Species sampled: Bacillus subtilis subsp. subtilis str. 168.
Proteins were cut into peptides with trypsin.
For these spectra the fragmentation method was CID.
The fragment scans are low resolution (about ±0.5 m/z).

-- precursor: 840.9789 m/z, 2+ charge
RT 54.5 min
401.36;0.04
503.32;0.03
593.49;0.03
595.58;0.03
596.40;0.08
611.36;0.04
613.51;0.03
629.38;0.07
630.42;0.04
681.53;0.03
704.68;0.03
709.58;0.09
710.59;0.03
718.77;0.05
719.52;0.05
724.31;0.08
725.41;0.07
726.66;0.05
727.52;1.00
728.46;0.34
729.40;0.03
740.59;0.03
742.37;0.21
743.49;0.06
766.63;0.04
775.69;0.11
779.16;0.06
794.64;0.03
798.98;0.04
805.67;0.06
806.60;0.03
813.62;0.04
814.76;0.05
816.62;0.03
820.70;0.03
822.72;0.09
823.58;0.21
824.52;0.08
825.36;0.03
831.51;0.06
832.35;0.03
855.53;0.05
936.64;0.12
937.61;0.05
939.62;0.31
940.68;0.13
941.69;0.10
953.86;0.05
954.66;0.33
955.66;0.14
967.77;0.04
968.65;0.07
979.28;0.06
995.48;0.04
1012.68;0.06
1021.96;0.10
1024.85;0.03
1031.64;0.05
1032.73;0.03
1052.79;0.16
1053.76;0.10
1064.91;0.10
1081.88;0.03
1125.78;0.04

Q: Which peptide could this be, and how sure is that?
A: EAVDTLIVIPNDRIL - 0.99

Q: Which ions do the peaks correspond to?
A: y6 = 727.52, y6 13C = 728.46, b9 = 954.66, y8 = 939.62, b7 = 742.37, y7-NH3 or b8-H2O = 823.58, y9 = 1052.79, b9 13C = 955.66, y8 13C = 940.68, b9-H2O = 936.64, b14 2+ = 775.69, y9 13C = 1053.76, b6 = 629.38, b7 13C = 743.49, b9-H2O 13C = 937.61, b6-H2O = 611.36, y3 = 401.36, y5 = 630.42

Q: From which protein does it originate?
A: Cell division protein FtsZ (ftsZ, P17865), residues 156 to 170.